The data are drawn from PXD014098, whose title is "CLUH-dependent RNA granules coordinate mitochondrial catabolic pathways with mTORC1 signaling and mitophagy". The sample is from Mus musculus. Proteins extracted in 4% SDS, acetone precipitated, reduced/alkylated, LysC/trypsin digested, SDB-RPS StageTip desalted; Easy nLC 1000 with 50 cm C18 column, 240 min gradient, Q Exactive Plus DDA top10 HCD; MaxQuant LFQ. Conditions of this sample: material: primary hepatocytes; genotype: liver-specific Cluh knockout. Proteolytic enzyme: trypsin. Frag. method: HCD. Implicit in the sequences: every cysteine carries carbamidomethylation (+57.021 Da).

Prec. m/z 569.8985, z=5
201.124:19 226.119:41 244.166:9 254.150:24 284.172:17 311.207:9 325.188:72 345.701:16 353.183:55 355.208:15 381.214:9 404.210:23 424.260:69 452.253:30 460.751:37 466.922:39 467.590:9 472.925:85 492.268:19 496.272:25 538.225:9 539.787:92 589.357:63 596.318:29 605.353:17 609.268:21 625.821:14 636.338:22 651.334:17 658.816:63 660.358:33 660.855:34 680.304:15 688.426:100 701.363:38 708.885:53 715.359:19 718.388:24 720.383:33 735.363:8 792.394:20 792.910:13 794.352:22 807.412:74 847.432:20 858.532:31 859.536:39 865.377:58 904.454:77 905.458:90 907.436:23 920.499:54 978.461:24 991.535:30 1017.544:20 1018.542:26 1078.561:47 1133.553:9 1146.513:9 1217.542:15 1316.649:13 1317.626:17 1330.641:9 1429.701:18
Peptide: VAD[Dehydrated]ALANAAGHLDDLPGALSALSDLHAHK [50%]; else VADALANAAGHLD[Dehydrated]DLPGALSALSDLHAHK [15%]; else VADALANAAGHLDD[Dehydrated]LPGALSALSDLHAHK [15%]
The doubt is over which residue is modified.
Precursor neutral mass: 2844.456 Da
Ions assigned (first sequence):
201.124 19 ?
226.119 41 internal-PGA
244.166 9 ?
254.150 24 ?
284.172 17 y2
311.207 9 ?
325.188 72 ?
345.701 16 ?
353.183 55 internal-AD[Dehydrated]AL
355.208 15 y3
381.214 9 ?
404.210 23 y7^2
424.260 69 ?
452.253 30 b5
460.751 37 y8^2
466.922 39 ?
467.590 9 ?
472.925 85 y14^3
492.268 19 y4
496.272 25 y9^2
538.225 9 ?
539.787 92 y10^2
589.357 63 ?
596.318 29 ?
605.353 17 y5
609.268 21 ?
625.821 14 ?
636.338 22 ?
651.334 17 ?
658.816 63 b14^2
660.358 33 y13^2
660.855 34 y13^2+i
680.304 15 ?
688.426 100 ?
701.363 38 ?
708.885 53 y14^2
715.359 19 b15^2
718.388 24 ?
720.383 33 y6
735.363 8 ?
792.394 20 b17^2
792.910 13 ?
794.352 22 ?
807.412 74 y7
847.432 20 ?
858.532 31 ?
859.536 39 ?
865.377 58 ?
904.454 77 ?
905.458 90 ?
907.436 23 ?
920.499 54 y8
978.461 24 ?
991.535 30 y9
1017.544 20 ?
1018.542 26 ?
1078.561 47 y10
1133.553 9 ?
1146.513 9 ?
1217.542 15 ?
1316.649 13 ?
1317.626 17 ?
1330.641 9 ?
1429.701 18 b15